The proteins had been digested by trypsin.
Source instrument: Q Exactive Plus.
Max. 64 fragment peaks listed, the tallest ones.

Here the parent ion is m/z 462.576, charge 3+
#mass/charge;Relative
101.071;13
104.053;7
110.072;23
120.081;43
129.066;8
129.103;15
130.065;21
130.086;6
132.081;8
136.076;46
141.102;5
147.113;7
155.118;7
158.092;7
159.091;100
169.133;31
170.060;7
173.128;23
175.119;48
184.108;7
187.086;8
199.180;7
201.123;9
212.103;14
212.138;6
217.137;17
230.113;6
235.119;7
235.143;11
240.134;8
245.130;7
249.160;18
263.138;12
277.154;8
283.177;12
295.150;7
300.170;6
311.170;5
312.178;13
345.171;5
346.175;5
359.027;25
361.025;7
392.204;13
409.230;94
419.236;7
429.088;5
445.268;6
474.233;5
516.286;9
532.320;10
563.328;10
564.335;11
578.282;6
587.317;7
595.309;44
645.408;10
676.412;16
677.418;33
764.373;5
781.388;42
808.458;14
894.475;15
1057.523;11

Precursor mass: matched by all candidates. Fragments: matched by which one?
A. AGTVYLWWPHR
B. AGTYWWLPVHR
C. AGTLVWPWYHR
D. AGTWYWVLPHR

Option: A; peptide: AGTVYLWWPHR. Matched b and y ion counts: 9 for A, 4 for B, 4 for C and 5 for D.

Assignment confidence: 99%
Peak labels: 101.071 (a2); 110.072 (H immonium); 129.066 (b2); 136.076 (Y immonium); 158.092 (y1-NH3); 159.091 (W immonium); 173.128 (int(TV-CO)); 175.119 (y1); 201.123 (int(TV)); 212.103 (b3-H2O); 230.113 (b3); 235.119 (int(PH)); 235.143 (int(VY-CO)); 249.160 (int(YL-CO)); 263.138 (int(VY)); 277.154 (int(YL)); 295.150 (y2-NH3); 300.170 (int(LW)); 311.170 (b4-H2O); 312.178 (y2); 392.204 (y3-NH3); 409.230 (y3); 474.233 (b5-H2O); 578.282 (y4-NH3); 587.317 (b6-H2O); 595.309 (y4); 764.373 (y5-NH3); 781.388 (y5); 894.475 (y6); 1057.523 (y7)